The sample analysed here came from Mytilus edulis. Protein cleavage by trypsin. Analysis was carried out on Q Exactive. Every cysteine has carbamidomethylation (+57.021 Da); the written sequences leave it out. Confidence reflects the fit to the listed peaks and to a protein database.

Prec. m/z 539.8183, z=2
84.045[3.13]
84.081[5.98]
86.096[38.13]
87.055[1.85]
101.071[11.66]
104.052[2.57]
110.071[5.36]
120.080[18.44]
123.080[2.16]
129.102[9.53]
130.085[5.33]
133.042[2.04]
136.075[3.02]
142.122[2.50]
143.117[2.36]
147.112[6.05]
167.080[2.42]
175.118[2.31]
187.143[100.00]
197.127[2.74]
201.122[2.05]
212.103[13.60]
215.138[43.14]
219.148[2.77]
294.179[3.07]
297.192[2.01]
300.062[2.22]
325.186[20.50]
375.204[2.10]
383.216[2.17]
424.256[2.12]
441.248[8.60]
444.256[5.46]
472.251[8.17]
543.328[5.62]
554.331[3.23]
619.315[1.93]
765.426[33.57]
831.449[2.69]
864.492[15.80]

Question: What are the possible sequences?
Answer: TIVPNLFFK
Estimated probability: 0.99
Alternative assignments: -

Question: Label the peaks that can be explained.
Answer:
| m/z | ion |
|---|---|
| 147.112 | y1 |
| 294.179 | y2 |
| 441.248 | y3 |
| 554.331 | y4 |
| 765.426 | y6 |
| 383.216 | y6^2+ |
| 864.492 | y7 |
| 215.138 | b2 |
| 129.102 | y1-H2O |
| 130.085 | y1-NH3 |
| 197.127 | b2-H2O |
| 187.143 | a2 |
| 212.103 | internal PN |
| 325.186 | internal PNL |
| 424.256 | internal IVPN |
| 472.251 | internal PNLF |
| 84.081 | imm K-NH3 |
| 86.096 | imm L/I |
| 87.055 | imm N |
| 120.080 | imm F |

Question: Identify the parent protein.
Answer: DHRS7B (MEDL_14234, A0A8S3R352), residues 289 to 297.